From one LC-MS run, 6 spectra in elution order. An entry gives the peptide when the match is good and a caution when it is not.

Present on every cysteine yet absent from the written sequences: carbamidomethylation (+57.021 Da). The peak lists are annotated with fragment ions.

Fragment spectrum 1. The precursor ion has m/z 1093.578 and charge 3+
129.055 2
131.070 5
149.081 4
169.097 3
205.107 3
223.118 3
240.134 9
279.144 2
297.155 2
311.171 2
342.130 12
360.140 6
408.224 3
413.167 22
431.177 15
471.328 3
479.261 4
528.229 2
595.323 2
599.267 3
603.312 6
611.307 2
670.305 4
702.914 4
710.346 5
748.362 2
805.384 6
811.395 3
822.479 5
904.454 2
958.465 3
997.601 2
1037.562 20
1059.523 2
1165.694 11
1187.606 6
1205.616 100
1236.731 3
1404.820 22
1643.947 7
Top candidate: unidentified
Observed mass: 3277.712 Da

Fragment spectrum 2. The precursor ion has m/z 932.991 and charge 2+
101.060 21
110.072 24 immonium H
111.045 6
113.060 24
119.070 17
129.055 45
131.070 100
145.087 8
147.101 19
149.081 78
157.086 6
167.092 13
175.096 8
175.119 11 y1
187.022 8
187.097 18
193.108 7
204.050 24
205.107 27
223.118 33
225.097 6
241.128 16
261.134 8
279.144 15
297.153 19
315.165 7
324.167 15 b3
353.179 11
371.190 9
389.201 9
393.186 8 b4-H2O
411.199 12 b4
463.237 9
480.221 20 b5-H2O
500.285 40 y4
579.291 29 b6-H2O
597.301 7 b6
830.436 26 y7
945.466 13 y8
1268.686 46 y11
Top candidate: SVHSSVPLLN[Deamidated]SKDPIDR
Match confidence: high
PTMs: deamidation on N10 | Share of listed intensity explained: 31% | Species: Homo sapiens | Observed mass: 1863.967 Da

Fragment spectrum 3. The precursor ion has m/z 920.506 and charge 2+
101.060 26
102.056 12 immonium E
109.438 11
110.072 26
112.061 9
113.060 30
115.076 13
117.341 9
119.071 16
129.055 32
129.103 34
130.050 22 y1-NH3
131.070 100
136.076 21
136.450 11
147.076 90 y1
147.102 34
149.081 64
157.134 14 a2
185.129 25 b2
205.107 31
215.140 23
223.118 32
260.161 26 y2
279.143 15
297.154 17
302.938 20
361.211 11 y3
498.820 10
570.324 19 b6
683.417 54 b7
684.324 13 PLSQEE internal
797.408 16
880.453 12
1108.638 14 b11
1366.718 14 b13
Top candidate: IAAGEKIPLSQEEITLQ
Match confidence: very high
PTMs: none | Share of listed intensity explained: 34% | Species: Homo sapiens | Observed mass: 1838.997 Da | Termini: one end was not made by the enzyme

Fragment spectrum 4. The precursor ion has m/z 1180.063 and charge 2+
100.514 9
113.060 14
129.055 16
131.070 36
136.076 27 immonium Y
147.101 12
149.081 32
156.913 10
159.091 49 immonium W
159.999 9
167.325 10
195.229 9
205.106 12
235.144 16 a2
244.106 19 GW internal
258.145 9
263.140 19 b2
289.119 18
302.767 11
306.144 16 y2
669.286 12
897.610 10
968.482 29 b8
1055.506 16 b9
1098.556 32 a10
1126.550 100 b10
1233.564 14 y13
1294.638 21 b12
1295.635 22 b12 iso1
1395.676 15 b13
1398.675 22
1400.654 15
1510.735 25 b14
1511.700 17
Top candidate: YVLTGRYDSAPATDGSGTALGWT
Match confidence: high
PTMs: none | Share of listed intensity explained: 60% | Species: Streptomyces avidinii | Observed mass: 2358.111 Da | Termini: one end was not made by the enzyme

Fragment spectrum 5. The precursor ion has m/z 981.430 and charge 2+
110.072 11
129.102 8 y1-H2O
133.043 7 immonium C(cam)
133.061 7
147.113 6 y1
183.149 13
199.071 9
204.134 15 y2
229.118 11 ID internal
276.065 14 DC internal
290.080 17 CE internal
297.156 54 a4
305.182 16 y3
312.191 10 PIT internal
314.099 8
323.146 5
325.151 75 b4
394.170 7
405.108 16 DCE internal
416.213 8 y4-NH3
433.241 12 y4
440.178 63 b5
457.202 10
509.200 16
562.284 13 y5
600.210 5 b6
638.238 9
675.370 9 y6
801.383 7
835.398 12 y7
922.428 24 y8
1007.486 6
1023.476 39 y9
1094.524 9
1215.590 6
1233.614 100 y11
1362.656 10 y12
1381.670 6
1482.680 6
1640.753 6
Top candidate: GN[Ammonia-loss]GIDCEPITSCLEQTGK
Match confidence: moderate
Observed mass: 1960.845 Da

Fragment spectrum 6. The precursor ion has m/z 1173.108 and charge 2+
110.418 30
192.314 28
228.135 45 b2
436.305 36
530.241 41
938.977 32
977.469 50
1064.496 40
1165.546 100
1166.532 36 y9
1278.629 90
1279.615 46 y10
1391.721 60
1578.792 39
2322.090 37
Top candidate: QVIPGLEQSLLDM[Oxidation]CVGEKRR at M+1
Match confidence: low
Could also be: QVIP[Oxidation]GLEQSLLDMCVGEKRR at M+1 - very low
The peaks do not settle the modification site.
Observed mass: 2344.201 Da (M+1 peak)

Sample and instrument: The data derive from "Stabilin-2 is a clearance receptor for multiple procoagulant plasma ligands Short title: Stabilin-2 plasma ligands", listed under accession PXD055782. The sample material stems from Homo sapiens. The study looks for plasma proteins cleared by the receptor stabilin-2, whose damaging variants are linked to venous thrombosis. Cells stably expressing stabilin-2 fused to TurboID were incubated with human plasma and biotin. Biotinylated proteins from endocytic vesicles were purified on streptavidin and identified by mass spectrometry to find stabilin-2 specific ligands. Sample conditions: material: cultured cells incubated with human plasma; treatment: human plasma and biotin (TurboID proximity labeling); extract: streptavidin pull-down of biotinylated proteins. The proteins underwent trypsin digestion. For these measurements the instrument was Q Exactive and fragmentation was done by HCD.